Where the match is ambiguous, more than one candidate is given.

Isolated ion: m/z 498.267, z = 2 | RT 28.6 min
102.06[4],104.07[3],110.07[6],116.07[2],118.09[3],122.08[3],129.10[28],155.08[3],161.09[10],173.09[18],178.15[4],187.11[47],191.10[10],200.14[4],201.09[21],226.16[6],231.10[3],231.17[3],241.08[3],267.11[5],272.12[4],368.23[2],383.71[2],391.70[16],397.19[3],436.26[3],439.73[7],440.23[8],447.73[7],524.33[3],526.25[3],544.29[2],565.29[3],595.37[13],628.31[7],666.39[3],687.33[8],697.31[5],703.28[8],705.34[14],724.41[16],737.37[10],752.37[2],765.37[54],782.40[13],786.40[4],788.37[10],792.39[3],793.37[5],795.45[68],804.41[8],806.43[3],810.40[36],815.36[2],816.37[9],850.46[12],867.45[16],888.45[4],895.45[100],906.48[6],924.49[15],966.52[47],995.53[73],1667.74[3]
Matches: {"AEAEARHLV": "99%"}
Formula: C42H70N14O14
Calculated monoisotopic mass: 994.5196 Da
Bonds covered: 8 of 8
Protein: Calumenin (CALU, O43852)
Species: Homo sapiens
Observed mass: 994.519 Da
Stretches of unproven order: none
Identified fragments: 102.06 imm E, 110.07 imm H, 118.09 y1, 173.09 a2, 201.09 b2, 231.17 y2, 272.12 b3, 368.23 y3, 439.73 b8^2, 524.33 y4, 595.37 y5, 628.31 b6, 724.41 y6, 737.37 a7, 765.37 b7, 795.45 y7, 906.48 y8-H2O, 924.49 y8, 995.53 prec

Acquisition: Organism: Homo sapiens. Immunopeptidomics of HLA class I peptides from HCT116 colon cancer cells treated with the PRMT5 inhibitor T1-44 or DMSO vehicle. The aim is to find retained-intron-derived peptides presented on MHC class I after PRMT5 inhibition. Sample details: strain: HCT116; material: colon cancer cells. The peptides were measured without protease digestion. MS used: Orbitrap Fusion Lumos.